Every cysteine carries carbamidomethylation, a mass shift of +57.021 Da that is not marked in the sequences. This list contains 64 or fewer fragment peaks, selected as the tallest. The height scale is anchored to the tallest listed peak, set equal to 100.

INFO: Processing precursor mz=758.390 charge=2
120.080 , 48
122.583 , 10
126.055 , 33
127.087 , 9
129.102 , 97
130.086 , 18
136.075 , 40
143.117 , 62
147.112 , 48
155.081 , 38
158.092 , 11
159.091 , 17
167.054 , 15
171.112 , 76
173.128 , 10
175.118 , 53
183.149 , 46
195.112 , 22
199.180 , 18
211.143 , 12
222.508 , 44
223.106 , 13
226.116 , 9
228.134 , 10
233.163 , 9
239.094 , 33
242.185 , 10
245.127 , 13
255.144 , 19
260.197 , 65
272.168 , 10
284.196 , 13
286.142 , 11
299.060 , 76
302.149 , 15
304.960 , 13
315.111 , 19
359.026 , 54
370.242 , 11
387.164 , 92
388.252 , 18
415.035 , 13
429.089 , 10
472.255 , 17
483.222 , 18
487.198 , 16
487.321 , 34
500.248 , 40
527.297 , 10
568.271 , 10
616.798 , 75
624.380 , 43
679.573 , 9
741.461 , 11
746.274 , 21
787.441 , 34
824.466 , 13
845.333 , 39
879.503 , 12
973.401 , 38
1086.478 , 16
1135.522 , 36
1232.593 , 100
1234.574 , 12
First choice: GLLPGCMYHVQLK
Confidence in the match: 0.99
Calculated monoisotopic mass: 1514.7738 Da | Order not shown by the fragments: G1-L2, G5-M7
Explained peaks: 129.102 (y1-H2O+) | 130.086 (y1-NH3+) | 136.075 (immonium Y) | 143.117 (a2+) | 147.112 (y1+) | 171.112 (b2+) | 242.185 (y2-H2O+) | 260.197 (y2+) | 284.196 (b3+) | 315.111 (int PGC) | 370.242 (y3-H2O+) | 388.252 (y3+) | 487.321 (y4+) | 568.271 (y9++) | 616.798 (y10++) | 624.380 (y5+) | 746.274 (int PGCMYH) | 787.441 (y6+) | 1232.593 (y10+)

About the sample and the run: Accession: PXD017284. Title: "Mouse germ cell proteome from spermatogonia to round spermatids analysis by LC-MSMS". Sample species: Mus musculus. Lysis in urea/thiourea/SDS buffer, DTT reduction, IAM alkylation, trypsin digestion; high-pH reversed-phase fractionation into five fractions; Ultimate 3000 nanoLC with Q Exactive HF data-dependent MS/MS. Sample details: material: male germ cells; fraction: fraction 5. The enzyme used for digestion was trypsin. Measured on Q Exactive HF (HCD).